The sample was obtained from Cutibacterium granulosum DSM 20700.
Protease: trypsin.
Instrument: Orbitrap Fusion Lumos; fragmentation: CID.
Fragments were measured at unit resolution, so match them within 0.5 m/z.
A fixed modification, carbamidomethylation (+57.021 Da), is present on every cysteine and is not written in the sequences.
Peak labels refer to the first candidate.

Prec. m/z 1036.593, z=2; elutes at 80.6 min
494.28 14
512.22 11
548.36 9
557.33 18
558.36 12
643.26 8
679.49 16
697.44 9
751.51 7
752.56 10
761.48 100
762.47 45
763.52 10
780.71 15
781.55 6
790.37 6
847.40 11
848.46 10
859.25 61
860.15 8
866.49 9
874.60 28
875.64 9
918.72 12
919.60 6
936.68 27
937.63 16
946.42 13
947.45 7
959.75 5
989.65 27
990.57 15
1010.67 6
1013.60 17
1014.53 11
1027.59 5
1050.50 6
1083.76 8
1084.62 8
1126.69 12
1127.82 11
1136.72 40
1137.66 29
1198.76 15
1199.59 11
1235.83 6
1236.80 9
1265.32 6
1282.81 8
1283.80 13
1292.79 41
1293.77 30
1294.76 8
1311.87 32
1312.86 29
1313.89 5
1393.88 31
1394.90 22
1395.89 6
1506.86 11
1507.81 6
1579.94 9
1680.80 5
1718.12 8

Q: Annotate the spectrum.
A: 494.28 y4, 548.36 b5-H2O, 679.49 b6, 697.44 y13++, 752.56 a7, 761.48 y7, 762.47 y7 M+1, 780.71 b7, 781.55 b7 M+1, 859.25 y16++, 874.60 y8, 875.64 y8 M+1, 918.72 b9-H2O, 919.60 b9-H2O M+1, 936.68 b9, 937.63 b9 M+1, 989.65 y9, 990.57 y9 M+1, 1027.59 p-H2O++, 1083.76 b10, 1136.72 y10, 1137.66 y10 M+1, 1198.76 b11, 1199.59 b11 M+1, 1235.83 y11, 1292.79 y12, 1293.77 y12 M+1, 1311.87 b12, 1312.86 b12 M+1, 1393.88 y13, 1394.90 y13 M+1, 1506.86 y14, 1507.81 y14 M+1

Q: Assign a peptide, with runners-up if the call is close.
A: EILPLLTGVFDLPGLTM(ox)VK
Confidence: 99%
Close rivals: none found